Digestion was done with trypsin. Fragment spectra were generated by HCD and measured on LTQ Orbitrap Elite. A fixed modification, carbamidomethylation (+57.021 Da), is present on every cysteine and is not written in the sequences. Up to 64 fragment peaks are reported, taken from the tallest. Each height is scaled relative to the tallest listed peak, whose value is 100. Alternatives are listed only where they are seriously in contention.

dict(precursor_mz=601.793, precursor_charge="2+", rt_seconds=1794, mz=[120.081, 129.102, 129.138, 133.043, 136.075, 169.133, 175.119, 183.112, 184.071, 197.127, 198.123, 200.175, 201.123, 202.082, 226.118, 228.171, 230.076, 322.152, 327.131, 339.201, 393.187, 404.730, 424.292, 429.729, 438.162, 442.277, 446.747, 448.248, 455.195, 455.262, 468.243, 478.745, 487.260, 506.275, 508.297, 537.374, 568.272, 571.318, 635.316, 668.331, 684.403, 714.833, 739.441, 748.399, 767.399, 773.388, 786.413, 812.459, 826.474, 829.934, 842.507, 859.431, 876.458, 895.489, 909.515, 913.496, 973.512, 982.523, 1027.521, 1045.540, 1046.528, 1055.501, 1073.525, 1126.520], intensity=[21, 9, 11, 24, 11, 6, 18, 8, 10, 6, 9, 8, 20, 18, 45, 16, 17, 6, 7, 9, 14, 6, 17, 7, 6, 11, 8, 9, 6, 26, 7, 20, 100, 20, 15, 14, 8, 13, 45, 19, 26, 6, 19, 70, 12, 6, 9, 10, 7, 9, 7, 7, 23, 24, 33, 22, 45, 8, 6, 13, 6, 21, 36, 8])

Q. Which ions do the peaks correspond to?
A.
175.119 y1
198.123 internal PQ-CO
202.082 a2
226.118 internal PQ
230.076 b2
322.152 y2
327.131 b3
339.201 internal PQL
393.187 y3
429.729 y7-H2O^2
438.162 b4-NH3
442.277 y4-CH4SO
455.262 y8-CH4SO^2
468.243 internal PQLE
478.745 y8-NH3^2
487.260 y8^2
506.275 y4
568.272 b5
571.318 y5-CH4SO
635.316 y5
684.403 y6-CH4SO
748.399 y6
812.459 y7-CH4SO
859.431 y7-NH3
876.458 y7
909.515 y8-CH4SO
973.512 y8

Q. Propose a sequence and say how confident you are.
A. NDPQLELAM[Oxidation]R 0.99

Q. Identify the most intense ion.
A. m/z 487.260 is y8^2: the last 8 residues (PQLELAMR), charge 2+.